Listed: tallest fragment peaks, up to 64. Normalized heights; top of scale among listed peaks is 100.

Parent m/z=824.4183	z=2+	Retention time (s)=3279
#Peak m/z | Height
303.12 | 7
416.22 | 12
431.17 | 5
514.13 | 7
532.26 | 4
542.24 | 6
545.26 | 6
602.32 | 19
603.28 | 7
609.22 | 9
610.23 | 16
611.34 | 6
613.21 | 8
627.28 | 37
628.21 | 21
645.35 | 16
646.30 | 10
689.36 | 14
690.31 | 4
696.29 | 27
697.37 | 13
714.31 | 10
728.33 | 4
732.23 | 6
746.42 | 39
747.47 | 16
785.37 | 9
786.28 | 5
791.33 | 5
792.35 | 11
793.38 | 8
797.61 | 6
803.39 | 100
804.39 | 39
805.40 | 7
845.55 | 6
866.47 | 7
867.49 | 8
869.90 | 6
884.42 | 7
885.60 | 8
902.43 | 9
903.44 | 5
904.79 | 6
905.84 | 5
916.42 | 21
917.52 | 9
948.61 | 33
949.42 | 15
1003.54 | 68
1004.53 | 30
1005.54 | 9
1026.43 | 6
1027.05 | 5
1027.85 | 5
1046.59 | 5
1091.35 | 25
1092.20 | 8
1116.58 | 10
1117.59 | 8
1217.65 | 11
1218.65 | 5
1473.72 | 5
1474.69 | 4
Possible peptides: {"SSNAATISIGGSGELQR": 0.99}
Formula: C66H114N22O27
Monoisotopic mass: 1646.8224 Da
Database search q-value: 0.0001
Source protein: Tumor protein p73 (TP73, O15350)
Protein's organism: Homo sapiens
Measured neutral mass: 1646.822 Da
Fragment annotation: 803.39 y8+, 1003.54 y10+, 804.39 y8+ 13C, 746.42 y7+, 627.28 b7-H2O+, 1004.53 y10+ 13C, 916.42 y9+, 602.32 y5+, 645.35 b7+, 747.47 y7+ 13C, 689.36 y6+, 416.22 y3+, 1217.65 y12+, 714.31 b8-H2O+, 1116.58 y11+, 917.52 y9+ 13C, 902.43 b10+, 785.37 y8-H2O+, 609.22 y12++, 1117.59 y11+ 13C, 884.42 b10-H2O+, 514.13 b6-H2O+, 603.28 y5+ 13C, 303.12 y2+, 545.26 y4+, 845.55 b9+, 732.23 b8+, 1046.59 b12+, 431.17 b5+, 903.44 b10+ 13C, 1218.65 y12+ 13C, 532.26 b6+, 728.33 y7-H2O+, 690.31 y6+ 13C

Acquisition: Species sampled: Homo sapiens. Proteolytic enzyme: trypsin. MS2 spectra: CID, acquired on LTQ Orbitrap Elite. Fragments were measured at unit resolution, so match them within 0.5 m/z.